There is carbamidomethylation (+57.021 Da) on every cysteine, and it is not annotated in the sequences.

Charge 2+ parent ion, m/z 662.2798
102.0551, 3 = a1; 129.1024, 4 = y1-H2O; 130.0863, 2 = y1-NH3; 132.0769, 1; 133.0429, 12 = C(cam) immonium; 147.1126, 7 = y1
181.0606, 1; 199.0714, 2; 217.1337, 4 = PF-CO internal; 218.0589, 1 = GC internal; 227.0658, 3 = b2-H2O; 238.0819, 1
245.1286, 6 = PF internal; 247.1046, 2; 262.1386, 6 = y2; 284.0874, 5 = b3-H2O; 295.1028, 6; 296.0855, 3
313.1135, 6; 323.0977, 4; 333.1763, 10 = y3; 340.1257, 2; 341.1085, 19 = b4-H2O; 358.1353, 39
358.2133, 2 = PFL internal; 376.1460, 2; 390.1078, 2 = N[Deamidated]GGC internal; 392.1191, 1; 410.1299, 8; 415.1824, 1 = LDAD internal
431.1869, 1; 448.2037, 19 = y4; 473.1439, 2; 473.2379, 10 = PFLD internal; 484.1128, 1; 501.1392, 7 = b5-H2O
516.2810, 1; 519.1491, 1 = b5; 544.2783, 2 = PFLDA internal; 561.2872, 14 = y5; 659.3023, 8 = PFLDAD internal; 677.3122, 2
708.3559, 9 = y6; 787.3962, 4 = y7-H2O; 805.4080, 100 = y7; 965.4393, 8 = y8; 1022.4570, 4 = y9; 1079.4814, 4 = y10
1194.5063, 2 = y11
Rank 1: EN[Deamidated]GGCPFLDADK
Certainty: very high, 99%
Other candidates: -
Calculated mass: 1322.5449 Da; Precursor mass error: +0.1 ppm; Share of listed intensity explained: 77%; Bond coverage: 11 of 11; Observed mass: 1322.545 Da; Residues whose order the peaks leave open: none

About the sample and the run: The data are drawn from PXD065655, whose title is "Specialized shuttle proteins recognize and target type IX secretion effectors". The sample was sourced from Flavobacterium johnsoniae. The sample: strain: CJ1827 (streptomycin-resistant derivative of ATCC 17061); material: cell lysate; medium: Casitone Yeast Extract (CYE); extract: anti-GFP co-immunoprecipitation after DSSO cross-linking. Enzyme used for proteolysis: trypsin. Recorded on Q Exactive Plus. Fragments with a clear isotope pattern were recalculated as singly charged ions.